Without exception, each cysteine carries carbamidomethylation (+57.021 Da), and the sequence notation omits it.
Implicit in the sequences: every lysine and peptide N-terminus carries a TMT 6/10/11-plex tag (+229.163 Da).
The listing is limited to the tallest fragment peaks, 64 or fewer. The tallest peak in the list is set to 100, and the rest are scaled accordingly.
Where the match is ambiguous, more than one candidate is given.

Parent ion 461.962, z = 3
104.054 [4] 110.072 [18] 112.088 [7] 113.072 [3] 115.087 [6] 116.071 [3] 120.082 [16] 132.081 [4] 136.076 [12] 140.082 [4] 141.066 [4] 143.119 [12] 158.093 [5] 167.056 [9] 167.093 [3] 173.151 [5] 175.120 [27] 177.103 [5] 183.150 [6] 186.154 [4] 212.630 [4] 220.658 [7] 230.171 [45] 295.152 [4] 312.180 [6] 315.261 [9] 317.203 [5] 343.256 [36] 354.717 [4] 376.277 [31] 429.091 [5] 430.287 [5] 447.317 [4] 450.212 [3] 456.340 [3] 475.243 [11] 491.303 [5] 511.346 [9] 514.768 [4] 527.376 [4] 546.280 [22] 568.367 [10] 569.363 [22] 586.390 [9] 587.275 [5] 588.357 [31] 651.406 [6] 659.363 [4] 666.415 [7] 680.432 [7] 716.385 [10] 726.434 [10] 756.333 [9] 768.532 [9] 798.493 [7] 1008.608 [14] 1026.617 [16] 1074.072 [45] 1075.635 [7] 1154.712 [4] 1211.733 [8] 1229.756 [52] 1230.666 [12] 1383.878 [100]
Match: SLRPLPDK
Est. probability: 99%
Mods: only the fixed ones; Calculated mass: 1382.8651 Da; Share of listed intensity explained: 36%; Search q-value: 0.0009; From protein: Lysine--tRNA ligase (lysS, Q0KCG3); Protein positions: 154-161; Species: Cupriavidus necator; Order not fixed by the main ion series: P4-L5
Assignments: immonium R-NH3 (112.088); cleaved tag (230.171); b1 (317.203); y1 (376.277); b2 (430.287); y2 (491.303); b3-NH3 (569.363); b3 (586.390); y3 (588.357); b4-NH3 (666.415); y5 (798.493); b7 (1008.608); precursor (1383.878)

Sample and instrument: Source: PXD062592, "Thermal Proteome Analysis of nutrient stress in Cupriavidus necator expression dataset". The sample was prepared from Cupriavidus necator H16. The sample: strain: H16; material: cells. enzyme=trypsin. The mass spectrometer was Q Exactive. Multiply charged fragments may be listed at their singly charged m/z, since the data were charge-deconvoluted.